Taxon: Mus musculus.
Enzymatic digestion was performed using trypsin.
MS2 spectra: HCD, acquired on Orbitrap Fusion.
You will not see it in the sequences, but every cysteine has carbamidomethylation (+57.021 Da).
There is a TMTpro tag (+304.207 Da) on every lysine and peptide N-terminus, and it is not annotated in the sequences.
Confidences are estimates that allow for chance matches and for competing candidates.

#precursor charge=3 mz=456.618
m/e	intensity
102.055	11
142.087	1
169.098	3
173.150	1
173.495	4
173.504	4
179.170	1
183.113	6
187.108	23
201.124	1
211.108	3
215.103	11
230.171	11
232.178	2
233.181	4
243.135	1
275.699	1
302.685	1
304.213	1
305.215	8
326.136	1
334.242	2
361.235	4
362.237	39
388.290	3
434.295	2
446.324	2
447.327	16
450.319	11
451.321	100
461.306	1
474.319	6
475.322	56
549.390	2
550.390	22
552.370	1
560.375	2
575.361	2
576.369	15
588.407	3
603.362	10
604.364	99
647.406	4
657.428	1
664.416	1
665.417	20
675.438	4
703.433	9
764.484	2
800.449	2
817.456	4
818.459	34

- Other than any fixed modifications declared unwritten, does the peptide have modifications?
  Modifications to report: none.

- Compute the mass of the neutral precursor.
  1366.832 Da; that is (m/z − 1.00728) times 3.

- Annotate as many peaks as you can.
  451.321 [y1]; 604.364 [b3]; 475.322 [b2]; 362.237 [b1]; 818.459 [b5]; 187.108 [internal VD-CO]; 550.390 [y2]; 665.417 [y3]; 447.327 [a2]; 576.369 [a3]; 215.103 [internal VD]; 102.055 [imm E]; 703.433 [b4]; 305.215 [intact tag]; 675.438 [a4]; 647.406 [y3-H2O]; 334.242 [a1]; 800.449 [b5-H2O]; 434.295 [y1-NH3]; 764.484 [y4]; 275.699 [y2^2]; 243.135 [internal LE]

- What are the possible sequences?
  GLEVDVK (99%)